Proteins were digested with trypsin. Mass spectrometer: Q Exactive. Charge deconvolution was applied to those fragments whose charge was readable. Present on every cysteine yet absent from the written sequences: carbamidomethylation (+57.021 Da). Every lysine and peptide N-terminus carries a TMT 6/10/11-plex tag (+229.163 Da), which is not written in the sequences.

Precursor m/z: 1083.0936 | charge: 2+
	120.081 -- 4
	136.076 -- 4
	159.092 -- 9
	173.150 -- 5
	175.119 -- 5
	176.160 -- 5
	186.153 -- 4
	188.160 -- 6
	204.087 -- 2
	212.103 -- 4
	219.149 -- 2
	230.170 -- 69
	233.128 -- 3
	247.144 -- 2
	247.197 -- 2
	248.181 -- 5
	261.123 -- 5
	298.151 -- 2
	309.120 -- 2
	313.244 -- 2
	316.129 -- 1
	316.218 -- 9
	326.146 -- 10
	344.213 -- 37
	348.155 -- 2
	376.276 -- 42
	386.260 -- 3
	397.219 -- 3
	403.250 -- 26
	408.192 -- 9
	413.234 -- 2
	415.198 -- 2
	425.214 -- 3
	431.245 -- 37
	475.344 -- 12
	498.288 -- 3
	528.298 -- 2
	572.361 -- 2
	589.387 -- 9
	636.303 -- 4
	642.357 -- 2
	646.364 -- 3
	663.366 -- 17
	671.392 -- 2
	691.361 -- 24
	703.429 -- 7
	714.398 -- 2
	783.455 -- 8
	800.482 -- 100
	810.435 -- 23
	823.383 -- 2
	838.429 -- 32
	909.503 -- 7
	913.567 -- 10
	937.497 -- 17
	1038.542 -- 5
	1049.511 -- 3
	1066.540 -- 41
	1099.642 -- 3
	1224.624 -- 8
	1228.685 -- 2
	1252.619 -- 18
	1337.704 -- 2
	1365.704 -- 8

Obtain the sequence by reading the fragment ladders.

The 2+ precursor at m/z 1083.0936 corresponds to a neutral mass of 2164.173 Da.

y series (read from the C-terminus; start 19.018, water plus a proton):
y1 376.276: +357.258 = K(+229.16)
y2 475.344: +99.068 = V
y3 589.387: +114.043 = N
y4 703.429: +114.042 = N
y5 800.482: +97.053 = P
y6 913.567: +113.085 = L/I
y7 1099.642: +186.075 = W
y8 1228.685: +129.043 = E
From the last y ion up to MH+: 936.49 = a gap of unknown composition

b ions in order from the N-terminus, measured from a proton (1.007):
b1 344.213: +343.206 = N with the terminal +229.16
b2 431.245: +87.032 = S
b3 528.298: +97.053 = P
b4 691.361: +163.063 = Y
b5 838.429: +147.068 = F
b6 937.497: +99.068 = V
b7 1066.540: +129.043 = E
b8 1252.619: +186.079 = W
b9 1365.704: +113.085 = L/I

NSPYFVEWIPNNVK matches; calculated mass 2164.172 Da. The mass differences alone cannot distinguish L from I.

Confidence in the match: confident
Peak annotations: 376.276 y1 | 475.344 y2 | 589.387 y3 | 703.429 y4 | 800.482 y5 | 913.567 y6 | 1099.642 y7 | 1228.685 y8 | 344.213 b1 | 431.245 b2 | 528.298 b3 | 691.361 b4 | 838.429 b5 | 937.497 b6 | 1066.540 b7 | 1252.619 b8 | 1365.704 b9 | 572.361 y3-NH3 | 783.455 y5-NH3 | 810.435 y11-H2O 2+ | 413.234 b2-H2O | 1049.511 b7-NH3 | 316.218 a1 | 403.250 a2 | 663.366 a4 | 909.503 a6 | 1038.542 a7 | 1224.624 a8 | 1337.704 a9 | 212.103 int. PN | 219.149 int. FV-CO | 233.128 int. PY-CO | 247.144 int. FV | 261.123 int. PY | 316.129 int. EW | 326.146 int. PNN | 348.155 int. SPY | 408.192 int. PYF | 415.198 int. VEW | 425.214 int. PNNV | 636.303 int. PYFVE | 120.081 immonium F | 136.076 immonium Y | 159.092 immonium W | 230.170 whole tag